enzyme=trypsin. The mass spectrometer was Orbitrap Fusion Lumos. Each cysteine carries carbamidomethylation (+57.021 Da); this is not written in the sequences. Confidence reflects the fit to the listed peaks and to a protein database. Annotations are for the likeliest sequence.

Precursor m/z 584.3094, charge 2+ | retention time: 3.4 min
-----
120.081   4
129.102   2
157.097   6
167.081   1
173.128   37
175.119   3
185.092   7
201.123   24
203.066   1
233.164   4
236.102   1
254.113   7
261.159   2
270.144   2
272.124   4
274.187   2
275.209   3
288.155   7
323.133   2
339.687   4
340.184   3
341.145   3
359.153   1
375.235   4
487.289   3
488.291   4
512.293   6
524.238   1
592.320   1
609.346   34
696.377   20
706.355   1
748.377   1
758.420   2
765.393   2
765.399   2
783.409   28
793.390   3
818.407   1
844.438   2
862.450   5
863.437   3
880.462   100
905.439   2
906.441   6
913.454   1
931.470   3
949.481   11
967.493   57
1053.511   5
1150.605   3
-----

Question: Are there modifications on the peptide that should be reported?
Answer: No.

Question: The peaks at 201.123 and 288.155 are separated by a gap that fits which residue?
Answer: A gap of 87.032 fits serine (S), residue mass 87.032.

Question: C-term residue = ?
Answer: Arginine [R].

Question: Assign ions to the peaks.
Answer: 175.119 y(1) +R, 274.187 y(2) +V, 375.235 y(3) +T, 512.293 y(4) +H, 609.346 y(5) +P, 696.377 y(6) +S, 783.409 y(7) +S, 880.462 y(8) +P, 967.493 y(9) +S, 201.123 b(2) +SL, 288.155 b(3) +S, 793.390 b(8), 592.320 y(5)-NH3, 339.687 y(6)-H2O²⁺, 765.399 y(7)-H2O, 862.450 y(8)-H2O, 863.437 y(8)-NH3, 949.481 y(9)-H2O, 270.144 b(3)-H2O, 173.128 a(2), 157.097 internal SP-CO, 167.081 internal SP-H2O, 185.092 internal SP, 254.113 internal SPS-H2O, 272.124 internal SPS, 359.153 internal SPSS

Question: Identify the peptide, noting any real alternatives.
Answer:
- SLSPSSPHTVR (99%)

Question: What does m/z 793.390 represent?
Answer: m/z 793.390 is b(8): the first 8 residues (SLSPSSPH), charge 1+.

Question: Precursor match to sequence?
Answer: Error -0.1 ppm vs. calculated m/z 584.3095.

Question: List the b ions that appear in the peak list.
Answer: b2, b3 and b8.